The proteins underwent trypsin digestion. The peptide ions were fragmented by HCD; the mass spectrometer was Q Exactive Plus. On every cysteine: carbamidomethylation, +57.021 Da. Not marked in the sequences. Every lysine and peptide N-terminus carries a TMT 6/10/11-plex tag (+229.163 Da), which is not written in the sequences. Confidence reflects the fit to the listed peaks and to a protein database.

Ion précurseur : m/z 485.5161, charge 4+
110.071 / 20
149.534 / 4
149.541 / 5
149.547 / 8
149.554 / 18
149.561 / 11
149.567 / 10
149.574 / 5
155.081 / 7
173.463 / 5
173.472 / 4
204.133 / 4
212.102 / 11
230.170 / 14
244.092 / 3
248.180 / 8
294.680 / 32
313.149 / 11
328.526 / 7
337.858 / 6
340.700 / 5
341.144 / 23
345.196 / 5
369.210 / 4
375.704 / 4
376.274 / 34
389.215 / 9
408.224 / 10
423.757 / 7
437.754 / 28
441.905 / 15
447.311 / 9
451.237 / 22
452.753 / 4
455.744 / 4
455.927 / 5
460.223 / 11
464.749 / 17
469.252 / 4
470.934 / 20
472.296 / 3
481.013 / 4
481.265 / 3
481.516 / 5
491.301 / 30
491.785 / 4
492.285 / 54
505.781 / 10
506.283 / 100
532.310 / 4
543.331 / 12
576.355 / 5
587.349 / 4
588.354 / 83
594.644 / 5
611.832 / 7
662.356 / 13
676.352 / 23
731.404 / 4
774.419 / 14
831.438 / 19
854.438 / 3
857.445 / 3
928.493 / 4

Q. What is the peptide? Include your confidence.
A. DDGKHPGGEPDK (confidence 99%)

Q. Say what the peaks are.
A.
506.283,b5(2+)
588.354,y3
376.274,y1
294.680,y3(2+)
491.301,y2
437.754,b4(2+)
676.352,b9(2+)
341.144,int. PGGE
451.237,b9(3+)
110.071,imm(H)
831.438,y6
464.749,y7(2+)
774.419,y5
230.170,cleaved tag
212.102,int. PGG
460.223,b2
408.224,b8(3+)
389.215,b7(3+)
611.832,b8(2+)
155.081,int. PG
337.858,b5(3+)
481.516,parent-H2O(4+) iso2
345.196,b1
481.013,parent-H2O(4+)
928.493,y7
455.744,y7-H2O(2+)
244.092,int. GGE
481.265,parent-H2O(4+) iso1